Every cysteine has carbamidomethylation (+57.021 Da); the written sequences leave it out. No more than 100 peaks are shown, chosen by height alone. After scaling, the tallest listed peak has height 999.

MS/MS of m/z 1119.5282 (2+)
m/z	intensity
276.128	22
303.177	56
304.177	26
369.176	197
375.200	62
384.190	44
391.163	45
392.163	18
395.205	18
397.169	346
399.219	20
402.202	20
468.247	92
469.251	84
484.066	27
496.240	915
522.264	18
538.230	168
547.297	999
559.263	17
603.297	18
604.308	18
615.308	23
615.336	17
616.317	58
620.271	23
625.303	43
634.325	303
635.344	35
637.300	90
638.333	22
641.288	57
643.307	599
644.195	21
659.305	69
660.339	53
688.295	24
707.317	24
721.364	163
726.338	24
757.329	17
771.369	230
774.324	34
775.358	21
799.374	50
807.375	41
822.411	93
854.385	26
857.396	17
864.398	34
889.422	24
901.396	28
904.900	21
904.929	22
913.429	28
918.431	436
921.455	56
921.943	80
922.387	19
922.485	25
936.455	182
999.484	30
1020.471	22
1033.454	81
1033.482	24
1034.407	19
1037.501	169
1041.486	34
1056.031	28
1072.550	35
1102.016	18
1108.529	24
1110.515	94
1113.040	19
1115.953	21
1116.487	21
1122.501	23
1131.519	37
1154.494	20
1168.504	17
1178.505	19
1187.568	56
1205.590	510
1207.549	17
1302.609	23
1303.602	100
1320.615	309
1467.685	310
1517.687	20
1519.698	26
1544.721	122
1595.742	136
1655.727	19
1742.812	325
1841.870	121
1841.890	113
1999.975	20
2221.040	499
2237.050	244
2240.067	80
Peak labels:
547.297 → y4
496.240 → b5
643.307 → b6
1205.590 → y11
918.431 → b8
397.169 → b4
1742.812 → y15
1467.685 → y13
1320.615 → y12
634.325 → y5
771.369 → b7
369.176 → a4
936.455 → y8
1037.501 → y9
538.230 → internal FQFD
721.364 → y6
1595.742 → y14
1841.890 → y16
1303.602 → y12-NH3
1110.515 → p-H2O 2+
822.411 → y7
468.247 → a5
1033.454 → b9
375.200 → internal VFQ
616.317 → y5-H2O
921.455 → y16 2+
1187.568 → y11-H2O
303.177 → y2
391.163 → internal QFD
384.190 → internal PATN
625.303 → b6-H2O
999.484 → y18 2+
901.396 → b8-NH3
304.177 → y2 13C
1108.529 → y10
615.308 → a6
1302.609 → b12
1020.471 → y9-NH3
1517.687 → b14
392.163 → internal QFD 13C
603.297 → y11 2+
Potential peptides:
1. [Gln->pyro-Glu]-QEGVVFQFDPATNTSSPFQR, probability 0.99
Mods: cyclisation to pyroglutamate on the N-terminus
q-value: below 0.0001
Protein: Outer membrane receptor for ferrienterochelin and colicins (SAMN05444388_103236, A0A1M5KW87)
Residues: 658-677
Organism: Flavobacterium johnsoniae
Observed mass: 2237.042 Da
Order not fixed by the main ion series: Q1-E2, G3-V4, P17-F18, Q19-R20

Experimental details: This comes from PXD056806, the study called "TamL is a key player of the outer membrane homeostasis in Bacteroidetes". The biological material was derived from Flavobacterium johnsoniae. Sample details: medium: CYE medium. For digestion, trypsin was used. The instrument was timsTOF Pro.